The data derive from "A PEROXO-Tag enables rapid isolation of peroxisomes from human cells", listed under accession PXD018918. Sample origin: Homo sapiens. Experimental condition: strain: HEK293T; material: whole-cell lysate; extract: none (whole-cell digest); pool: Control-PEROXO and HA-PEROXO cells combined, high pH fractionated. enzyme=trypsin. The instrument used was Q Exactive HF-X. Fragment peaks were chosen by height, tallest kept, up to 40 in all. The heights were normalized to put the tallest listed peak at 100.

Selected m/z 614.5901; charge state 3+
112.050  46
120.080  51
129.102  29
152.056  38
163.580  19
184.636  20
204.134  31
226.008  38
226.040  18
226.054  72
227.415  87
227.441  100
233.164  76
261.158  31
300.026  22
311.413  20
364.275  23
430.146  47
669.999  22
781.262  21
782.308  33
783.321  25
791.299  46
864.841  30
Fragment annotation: 120.080 (F immonium), 129.102 (y1-H2O), 204.134 (y2), 233.164 (a2), 261.158 (b2), 782.308 (y14-H2O++), 791.299 (y14++), 864.841 (y15++)
Match: LFEESDDKEDEDADGK (prob. 0.60)
Precursor neutral mass: 1840.748 Da